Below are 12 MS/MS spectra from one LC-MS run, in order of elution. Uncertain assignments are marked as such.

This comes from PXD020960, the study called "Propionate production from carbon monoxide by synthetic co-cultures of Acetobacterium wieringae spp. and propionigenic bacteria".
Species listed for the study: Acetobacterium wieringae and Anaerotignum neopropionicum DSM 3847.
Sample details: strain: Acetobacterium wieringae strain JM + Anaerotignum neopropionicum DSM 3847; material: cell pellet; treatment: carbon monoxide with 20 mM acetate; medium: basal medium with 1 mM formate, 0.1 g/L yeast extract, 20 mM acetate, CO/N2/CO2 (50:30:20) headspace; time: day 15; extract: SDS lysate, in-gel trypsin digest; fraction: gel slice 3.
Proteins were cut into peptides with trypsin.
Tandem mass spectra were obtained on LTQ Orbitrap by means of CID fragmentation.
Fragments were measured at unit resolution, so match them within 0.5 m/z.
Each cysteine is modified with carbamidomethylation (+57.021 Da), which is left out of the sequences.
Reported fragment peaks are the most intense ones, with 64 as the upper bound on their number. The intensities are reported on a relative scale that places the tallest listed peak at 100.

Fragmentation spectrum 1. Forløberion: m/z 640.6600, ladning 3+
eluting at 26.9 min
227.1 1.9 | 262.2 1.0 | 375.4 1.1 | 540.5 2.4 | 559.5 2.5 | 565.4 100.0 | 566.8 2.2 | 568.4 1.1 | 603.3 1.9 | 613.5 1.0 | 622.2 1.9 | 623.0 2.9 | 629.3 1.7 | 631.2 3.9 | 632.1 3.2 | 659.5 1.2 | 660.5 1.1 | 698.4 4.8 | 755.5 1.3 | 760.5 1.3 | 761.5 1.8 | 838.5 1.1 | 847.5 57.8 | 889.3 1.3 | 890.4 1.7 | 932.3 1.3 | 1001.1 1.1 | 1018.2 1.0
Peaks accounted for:
698.4,y11(2+)
565.4,y14(3+) +PSN
847.5,y14(2+) or b8
Best candidate: LLPSNPKPM[+15.9949]TCEEFLK - 60%

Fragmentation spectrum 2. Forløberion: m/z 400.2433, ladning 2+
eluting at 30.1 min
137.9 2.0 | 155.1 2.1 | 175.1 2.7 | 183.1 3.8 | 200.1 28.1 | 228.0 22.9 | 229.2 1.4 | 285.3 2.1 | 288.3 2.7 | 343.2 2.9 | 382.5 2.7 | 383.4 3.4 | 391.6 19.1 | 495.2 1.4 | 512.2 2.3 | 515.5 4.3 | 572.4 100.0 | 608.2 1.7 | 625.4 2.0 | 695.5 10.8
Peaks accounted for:
175.1,y1 +R
288.3,y2 +L
515.5,y4 +NL
572.4,y5 +G
343.2,y6(2+) +L
228.0,b2 +NL
285.3,b3 +G
512.2,b5 +NL
625.4,b6 +L
383.4,y3-H2O
495.2,b5-NH3
200.1,a2
391.6,p-H2O(2+)
Best candidate: NLGNLLR - 90%
Stretches of unproven order: N4-L5

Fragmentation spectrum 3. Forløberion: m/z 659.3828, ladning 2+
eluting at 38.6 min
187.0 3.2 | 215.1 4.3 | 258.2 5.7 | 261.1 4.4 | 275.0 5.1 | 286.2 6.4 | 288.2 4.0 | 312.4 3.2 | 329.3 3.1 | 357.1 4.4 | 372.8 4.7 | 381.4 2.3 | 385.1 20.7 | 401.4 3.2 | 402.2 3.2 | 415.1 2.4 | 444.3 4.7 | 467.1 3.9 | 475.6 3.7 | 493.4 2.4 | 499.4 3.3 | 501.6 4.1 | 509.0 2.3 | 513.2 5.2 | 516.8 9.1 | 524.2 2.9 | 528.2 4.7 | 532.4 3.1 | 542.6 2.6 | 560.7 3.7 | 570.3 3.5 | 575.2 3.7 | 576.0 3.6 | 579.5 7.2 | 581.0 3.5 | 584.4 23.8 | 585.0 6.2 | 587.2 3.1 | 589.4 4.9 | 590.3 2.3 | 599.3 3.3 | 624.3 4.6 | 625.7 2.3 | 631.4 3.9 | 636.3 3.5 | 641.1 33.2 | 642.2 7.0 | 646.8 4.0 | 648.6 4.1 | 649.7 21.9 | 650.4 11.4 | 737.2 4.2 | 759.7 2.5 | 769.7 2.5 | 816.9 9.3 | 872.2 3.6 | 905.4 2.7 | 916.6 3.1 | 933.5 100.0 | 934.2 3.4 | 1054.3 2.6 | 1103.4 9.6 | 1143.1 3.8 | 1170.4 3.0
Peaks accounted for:
737.2,y7
933.5,y9 +PV
516.8,y10(2+) +V
1103.4,y11 +A
215.1,b2 +TI
286.2,b3 +A
385.1,b4 +V
187.0,a2
650.4,p-H2O(2+)
Best candidate: TIAVPVFGSGITR - 75%

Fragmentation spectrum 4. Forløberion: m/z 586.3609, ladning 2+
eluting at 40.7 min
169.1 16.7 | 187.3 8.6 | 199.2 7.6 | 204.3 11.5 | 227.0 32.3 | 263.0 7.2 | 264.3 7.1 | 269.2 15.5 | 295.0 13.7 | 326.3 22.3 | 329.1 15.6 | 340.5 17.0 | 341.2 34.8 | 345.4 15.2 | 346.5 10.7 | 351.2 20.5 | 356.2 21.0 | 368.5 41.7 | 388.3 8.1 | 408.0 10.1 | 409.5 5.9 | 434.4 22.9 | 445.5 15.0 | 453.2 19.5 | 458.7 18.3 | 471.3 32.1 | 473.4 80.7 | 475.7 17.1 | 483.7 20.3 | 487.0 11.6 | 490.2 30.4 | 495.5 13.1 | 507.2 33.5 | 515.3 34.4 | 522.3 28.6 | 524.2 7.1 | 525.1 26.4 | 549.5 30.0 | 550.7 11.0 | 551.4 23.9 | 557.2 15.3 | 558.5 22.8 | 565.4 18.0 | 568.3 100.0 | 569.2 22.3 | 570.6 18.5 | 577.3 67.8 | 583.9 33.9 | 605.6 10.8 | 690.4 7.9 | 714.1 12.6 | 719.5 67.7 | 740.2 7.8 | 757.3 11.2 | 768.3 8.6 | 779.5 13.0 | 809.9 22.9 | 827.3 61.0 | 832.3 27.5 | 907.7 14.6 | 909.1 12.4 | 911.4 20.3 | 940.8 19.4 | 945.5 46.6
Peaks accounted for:
832.3,y7
945.5,y8 +L
473.4,y8(2+)
227.0,b2 +IL
453.2,b4 +LL
827.3,b7 +NLM[+15.9949]
199.2,a2
577.3,p-H2O(2+)
Best candidate: ILLLNLM[+15.9949]PTK - 65%

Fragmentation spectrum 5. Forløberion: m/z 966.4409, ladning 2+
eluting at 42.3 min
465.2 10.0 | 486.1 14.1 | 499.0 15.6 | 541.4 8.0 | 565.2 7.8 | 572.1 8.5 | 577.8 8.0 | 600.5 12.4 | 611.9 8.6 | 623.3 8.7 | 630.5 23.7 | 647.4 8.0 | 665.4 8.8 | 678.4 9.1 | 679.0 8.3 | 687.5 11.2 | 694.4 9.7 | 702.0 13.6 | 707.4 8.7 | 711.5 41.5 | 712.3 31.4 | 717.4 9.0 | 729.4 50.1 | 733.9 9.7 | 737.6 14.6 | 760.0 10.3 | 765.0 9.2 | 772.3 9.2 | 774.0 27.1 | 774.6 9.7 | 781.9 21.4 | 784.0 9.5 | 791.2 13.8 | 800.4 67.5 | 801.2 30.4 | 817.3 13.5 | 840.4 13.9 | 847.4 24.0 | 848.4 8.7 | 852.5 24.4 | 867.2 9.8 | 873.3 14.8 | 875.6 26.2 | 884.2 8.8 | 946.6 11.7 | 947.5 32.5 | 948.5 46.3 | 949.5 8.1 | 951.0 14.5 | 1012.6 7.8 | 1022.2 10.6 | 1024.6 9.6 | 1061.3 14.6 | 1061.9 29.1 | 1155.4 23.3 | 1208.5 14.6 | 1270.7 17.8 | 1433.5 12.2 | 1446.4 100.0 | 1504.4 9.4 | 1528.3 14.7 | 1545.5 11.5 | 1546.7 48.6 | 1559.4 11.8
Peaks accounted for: no assignments
Best candidate: unidentified

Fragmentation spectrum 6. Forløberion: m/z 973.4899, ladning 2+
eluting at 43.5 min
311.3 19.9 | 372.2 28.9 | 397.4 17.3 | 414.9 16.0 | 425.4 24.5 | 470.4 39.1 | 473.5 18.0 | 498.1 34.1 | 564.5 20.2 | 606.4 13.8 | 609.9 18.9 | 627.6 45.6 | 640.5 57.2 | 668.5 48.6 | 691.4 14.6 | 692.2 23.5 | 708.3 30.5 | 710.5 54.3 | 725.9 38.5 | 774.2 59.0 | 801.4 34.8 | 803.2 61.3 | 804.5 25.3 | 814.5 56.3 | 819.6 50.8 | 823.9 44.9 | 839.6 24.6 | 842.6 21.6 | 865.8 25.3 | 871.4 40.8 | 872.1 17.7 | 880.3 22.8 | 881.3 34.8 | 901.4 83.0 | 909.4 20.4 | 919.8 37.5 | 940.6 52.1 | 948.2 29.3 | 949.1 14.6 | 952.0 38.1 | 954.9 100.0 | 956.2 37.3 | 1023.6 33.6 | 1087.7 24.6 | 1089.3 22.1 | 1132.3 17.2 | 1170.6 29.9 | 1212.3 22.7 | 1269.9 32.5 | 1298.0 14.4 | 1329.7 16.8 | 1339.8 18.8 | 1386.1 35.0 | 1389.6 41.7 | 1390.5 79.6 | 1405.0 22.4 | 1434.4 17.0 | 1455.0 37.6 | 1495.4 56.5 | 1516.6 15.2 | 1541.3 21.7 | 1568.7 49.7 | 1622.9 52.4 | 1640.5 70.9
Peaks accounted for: no assignments
Best candidate: none found

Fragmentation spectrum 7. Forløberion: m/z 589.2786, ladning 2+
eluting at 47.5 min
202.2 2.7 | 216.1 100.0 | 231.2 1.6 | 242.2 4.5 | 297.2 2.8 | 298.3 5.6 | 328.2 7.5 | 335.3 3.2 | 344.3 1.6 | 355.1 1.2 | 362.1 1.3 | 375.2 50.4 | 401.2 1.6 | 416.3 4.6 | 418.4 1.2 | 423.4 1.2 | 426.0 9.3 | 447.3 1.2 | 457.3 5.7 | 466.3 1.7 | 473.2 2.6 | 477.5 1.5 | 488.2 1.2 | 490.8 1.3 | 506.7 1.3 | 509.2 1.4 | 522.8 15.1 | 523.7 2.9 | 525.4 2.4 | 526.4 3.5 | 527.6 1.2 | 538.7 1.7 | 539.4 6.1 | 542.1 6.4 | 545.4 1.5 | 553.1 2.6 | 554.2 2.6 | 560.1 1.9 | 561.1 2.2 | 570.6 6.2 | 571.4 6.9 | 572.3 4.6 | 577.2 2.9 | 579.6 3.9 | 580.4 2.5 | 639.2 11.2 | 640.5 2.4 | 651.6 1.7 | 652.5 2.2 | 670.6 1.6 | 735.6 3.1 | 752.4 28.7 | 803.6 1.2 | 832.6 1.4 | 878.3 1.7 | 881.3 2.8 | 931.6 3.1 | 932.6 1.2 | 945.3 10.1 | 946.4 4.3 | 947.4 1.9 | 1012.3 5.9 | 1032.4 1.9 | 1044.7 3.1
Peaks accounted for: no assignments
Best candidate: no peptide assigned

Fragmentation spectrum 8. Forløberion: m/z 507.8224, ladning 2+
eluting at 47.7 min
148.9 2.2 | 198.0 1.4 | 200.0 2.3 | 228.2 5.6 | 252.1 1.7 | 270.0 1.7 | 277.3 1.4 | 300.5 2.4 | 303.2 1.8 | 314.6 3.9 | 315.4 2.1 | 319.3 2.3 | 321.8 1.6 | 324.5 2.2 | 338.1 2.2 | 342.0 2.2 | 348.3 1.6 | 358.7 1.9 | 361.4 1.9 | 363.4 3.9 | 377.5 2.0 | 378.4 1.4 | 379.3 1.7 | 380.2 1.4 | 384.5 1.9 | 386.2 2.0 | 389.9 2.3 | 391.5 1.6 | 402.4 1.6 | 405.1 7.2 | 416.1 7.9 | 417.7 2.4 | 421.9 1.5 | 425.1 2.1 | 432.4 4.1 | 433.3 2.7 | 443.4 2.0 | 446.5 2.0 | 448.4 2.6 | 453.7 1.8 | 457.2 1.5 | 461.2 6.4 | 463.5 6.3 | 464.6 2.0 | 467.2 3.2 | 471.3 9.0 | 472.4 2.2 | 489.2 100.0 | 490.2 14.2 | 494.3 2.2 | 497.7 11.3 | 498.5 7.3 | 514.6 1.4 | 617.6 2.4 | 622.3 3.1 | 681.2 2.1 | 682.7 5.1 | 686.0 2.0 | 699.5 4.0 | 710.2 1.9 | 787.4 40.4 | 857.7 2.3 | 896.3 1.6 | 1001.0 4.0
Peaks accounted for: no assignments
Best candidate: unassigned

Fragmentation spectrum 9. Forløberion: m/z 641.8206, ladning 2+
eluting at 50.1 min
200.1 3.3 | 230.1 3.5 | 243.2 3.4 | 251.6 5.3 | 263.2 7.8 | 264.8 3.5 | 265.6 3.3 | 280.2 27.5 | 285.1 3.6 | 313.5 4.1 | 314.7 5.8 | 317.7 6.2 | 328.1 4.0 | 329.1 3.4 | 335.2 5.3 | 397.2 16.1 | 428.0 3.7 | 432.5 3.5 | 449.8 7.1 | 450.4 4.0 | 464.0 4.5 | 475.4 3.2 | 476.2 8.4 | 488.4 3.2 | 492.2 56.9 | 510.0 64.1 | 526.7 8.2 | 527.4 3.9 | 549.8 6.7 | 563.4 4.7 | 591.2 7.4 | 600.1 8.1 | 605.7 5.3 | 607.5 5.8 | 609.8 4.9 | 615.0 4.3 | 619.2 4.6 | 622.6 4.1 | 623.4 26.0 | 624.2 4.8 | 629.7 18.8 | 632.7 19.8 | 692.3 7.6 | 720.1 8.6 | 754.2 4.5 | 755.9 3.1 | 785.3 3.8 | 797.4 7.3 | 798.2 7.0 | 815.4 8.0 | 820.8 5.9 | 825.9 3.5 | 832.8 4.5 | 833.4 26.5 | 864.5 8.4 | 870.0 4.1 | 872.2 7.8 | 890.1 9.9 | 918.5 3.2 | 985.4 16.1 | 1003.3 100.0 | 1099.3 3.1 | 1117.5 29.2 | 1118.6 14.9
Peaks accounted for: no assignments
Best candidate: no reliable match

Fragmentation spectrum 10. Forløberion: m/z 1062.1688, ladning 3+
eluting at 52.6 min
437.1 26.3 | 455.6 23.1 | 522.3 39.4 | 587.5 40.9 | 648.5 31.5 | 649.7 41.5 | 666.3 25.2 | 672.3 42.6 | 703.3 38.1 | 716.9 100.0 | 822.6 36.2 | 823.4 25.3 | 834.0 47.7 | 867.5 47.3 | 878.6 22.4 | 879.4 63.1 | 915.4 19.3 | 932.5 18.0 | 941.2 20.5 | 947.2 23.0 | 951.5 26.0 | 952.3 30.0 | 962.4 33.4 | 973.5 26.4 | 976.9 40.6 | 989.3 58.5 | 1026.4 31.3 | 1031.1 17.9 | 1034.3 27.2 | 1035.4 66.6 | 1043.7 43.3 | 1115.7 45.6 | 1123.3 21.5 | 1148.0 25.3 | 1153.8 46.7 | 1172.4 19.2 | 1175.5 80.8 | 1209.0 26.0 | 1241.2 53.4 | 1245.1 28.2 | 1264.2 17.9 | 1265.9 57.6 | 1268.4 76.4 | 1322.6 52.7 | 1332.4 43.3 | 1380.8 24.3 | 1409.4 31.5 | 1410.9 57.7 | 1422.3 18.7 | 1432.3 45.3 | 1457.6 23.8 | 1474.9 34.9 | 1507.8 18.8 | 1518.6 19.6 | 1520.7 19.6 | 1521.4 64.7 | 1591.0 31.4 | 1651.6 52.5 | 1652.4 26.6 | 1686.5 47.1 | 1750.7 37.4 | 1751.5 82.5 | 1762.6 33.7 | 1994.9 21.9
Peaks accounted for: no assignments
Best candidate: no peptide assigned

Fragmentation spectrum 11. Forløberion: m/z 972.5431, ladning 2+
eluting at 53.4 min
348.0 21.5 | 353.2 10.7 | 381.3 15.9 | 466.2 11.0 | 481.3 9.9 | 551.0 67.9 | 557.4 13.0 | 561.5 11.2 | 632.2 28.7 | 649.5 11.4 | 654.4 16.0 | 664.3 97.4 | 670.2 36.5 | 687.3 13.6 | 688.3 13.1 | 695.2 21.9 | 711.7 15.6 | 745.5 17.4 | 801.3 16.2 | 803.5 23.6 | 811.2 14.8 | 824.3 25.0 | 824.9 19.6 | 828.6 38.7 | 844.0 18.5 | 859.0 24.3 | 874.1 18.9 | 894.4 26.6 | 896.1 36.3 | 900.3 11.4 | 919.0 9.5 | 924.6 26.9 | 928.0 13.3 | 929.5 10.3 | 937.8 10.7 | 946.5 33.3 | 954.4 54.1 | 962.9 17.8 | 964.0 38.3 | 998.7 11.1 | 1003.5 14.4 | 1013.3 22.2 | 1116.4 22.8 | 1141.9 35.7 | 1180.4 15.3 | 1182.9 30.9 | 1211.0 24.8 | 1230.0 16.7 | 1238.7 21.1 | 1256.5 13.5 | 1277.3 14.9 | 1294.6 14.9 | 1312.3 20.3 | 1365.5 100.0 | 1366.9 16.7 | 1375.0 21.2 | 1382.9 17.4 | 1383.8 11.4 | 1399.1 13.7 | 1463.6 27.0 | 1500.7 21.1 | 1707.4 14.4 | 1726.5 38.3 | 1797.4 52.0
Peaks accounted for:
632.2,y6
1003.5,y9 +EIE
1116.4,y10 +L
1500.7,y14
828.6,b8
1726.5,b16
811.2,b8-NH3
1294.6,b12-H2O
1365.5,b13-H2O
1463.6,b14-NH3
687.3,a7
Best candidate: ELNSAVTLLEIEAPFVAK - 75%

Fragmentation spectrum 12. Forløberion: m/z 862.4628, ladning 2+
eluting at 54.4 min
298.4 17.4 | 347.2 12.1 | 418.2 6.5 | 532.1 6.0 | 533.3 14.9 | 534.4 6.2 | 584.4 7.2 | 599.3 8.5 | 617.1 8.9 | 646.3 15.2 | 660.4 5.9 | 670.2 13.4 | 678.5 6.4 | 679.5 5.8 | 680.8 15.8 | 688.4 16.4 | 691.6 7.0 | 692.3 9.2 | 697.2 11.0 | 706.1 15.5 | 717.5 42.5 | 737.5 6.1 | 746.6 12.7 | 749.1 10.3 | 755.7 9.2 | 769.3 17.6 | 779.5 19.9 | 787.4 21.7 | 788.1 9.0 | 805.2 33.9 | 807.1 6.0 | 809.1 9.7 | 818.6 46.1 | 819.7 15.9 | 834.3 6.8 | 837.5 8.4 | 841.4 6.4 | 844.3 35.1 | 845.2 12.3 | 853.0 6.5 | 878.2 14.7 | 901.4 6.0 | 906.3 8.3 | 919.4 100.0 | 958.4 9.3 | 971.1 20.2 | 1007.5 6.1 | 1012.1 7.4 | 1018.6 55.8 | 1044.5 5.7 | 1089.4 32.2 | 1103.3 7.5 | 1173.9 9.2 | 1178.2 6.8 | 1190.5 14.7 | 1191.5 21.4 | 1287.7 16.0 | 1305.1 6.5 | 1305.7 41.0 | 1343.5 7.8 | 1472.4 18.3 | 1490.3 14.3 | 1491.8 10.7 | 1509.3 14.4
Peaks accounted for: no assignments
Best candidate: no confident match